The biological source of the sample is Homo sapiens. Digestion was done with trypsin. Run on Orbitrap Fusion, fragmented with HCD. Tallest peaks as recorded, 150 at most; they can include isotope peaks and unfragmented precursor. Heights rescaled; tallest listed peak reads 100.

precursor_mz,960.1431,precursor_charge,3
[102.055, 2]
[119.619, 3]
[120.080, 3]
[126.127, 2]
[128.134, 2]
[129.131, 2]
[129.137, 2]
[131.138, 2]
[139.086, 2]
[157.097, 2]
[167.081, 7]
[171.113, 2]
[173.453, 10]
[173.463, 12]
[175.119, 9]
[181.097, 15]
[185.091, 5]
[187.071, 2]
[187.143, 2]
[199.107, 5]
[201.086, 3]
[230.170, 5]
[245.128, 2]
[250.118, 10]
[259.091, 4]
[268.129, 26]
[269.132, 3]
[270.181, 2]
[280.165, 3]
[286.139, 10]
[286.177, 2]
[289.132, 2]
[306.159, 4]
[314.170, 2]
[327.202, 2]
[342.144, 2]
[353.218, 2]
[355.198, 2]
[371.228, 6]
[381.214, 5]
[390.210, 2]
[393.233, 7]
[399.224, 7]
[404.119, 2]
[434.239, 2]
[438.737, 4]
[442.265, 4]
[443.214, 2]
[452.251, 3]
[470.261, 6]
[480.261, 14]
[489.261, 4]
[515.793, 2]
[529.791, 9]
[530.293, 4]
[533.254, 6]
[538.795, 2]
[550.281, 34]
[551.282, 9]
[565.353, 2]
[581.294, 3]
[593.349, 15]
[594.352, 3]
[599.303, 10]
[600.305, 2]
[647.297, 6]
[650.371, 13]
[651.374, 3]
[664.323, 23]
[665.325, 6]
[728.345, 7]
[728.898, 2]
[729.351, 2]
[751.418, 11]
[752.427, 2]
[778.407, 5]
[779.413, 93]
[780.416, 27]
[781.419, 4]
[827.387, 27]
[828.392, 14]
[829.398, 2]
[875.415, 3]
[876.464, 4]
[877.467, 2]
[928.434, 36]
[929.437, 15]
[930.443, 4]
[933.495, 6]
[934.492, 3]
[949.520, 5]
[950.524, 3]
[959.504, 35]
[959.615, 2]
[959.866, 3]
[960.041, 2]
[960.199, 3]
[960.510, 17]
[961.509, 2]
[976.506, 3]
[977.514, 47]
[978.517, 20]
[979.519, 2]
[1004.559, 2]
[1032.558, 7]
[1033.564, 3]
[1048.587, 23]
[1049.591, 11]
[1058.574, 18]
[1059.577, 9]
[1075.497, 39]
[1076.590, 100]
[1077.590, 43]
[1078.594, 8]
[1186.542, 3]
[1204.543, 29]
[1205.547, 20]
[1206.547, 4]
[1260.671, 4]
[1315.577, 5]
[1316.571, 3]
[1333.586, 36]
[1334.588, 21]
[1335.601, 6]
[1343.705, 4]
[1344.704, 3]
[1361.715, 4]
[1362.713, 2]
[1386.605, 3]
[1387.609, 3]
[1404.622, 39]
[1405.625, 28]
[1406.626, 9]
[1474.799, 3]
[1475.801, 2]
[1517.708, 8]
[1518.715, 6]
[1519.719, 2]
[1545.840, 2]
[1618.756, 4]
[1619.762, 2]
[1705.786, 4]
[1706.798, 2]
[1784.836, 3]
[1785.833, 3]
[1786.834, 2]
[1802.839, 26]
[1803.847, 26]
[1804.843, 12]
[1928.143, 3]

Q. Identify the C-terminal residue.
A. R, arginine.

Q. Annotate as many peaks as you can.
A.
  175.119 y1 +R
  306.159 y2 +M
  550.281 y4 +PF
  664.323 y5 +N
  827.387 y6 +Y
  928.434 y7 +T
  1075.497 y8 +F
  1204.543 y9 +E
  1333.586 y10 +E
  1404.622 y11 +A
  1517.708 y12 +L
  1618.756 y13 +T
  1705.786 y14 +S
  1802.839 y15 +P
  829.398 y22^3+
  393.233 b1 +[+229.1629]-Y
  480.261 b2 +S
  593.349 b3 +I
  650.371 b4 +G
  779.413 b5 +E
  876.464 b6 +P
  977.514 b7 +T
  1076.590 b8 +V
  1260.671 b10 +PS
  1361.715 b11 +T
  1474.799 b12 +L
  1545.840 b13 +A
  289.132 y2-17
  533.254 y4-17
  647.297 y5-17
  1186.542 y9-18
  1315.577 y10-18
  1386.605 y11-18
  1387.609 y11-17
  1784.836 y15-18
  1058.574 b8-18
  1343.705 b11-18
  565.353 a3
  751.418 a5
  949.520 a7
  1048.587 a8
  157.097 PS-28 internal
  167.081 PS-18 internal
  171.113 IG internal
  181.097 PT-18 internal
  185.091 PS internal
  187.071 GE internal
  199.107 PT internal
  201.086 AE internal
  245.128 PF internal
  259.091 EE internal
  268.129 PST-18 internal
  286.139 PST internal
  286.177 TLA internal
  314.170 LAE internal
  399.224 PSTL internal
  443.214 LAEE internal
  470.261 PSTLA internal
  599.303 PSTLAE internal
  102.055 immonium E
  120.080 immonium F
  230.170 intact tag
  126.127 reporter
  128.134 reporter
  129.131 reporter
  129.137 reporter
  131.138 reporter
  269.132 PST-18 internal isotope
  551.282 y4 isotope
  594.352 b3 isotope
  600.305 PSTLAE internal isotope
  651.374 b4 isotope
  665.325 y5 isotope
  752.427 a5 isotope
  780.416 b5 isotope
  781.419 b5 2nd isotope
  828.392 y6 isotope
  877.467 b6 isotope
  929.437 y7 isotope
  930.443 y7 2nd isotope
  950.524 a7 isotope
  978.517 b7 isotope
  979.519 b7 2nd isotope
  1049.591 a8 isotope
  1059.577 b8-18 isotope
  1077.590 b8 isotope
  1078.594 b8 2nd isotope
  1205.547 y9 isotope
  1206.547 y9 2nd isotope
  1316.571 y10-18 isotope
  1334.588 y10 isotope
  1335.601 y10 2nd isotope
  1344.704 b11-18 isotope
  1362.713 b11 isotope
  1405.625 y11 isotope
  1406.626 y11 2nd isotope
  1475.801 b12 isotope
  1518.715 y12 isotope
  1519.719 y12 2nd isotope
  1619.762 y13 isotope
  1706.798 y14 isotope
  1785.833 y15-18 isotope
  1786.834 y15-18 2nd isotope
  1803.847 y15 isotope
  1804.843 y15 2nd isotope

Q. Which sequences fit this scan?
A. [+229.1629]-YSIGEPTVPSTLAEEFTYNPFMR
Chance of being right: 0.99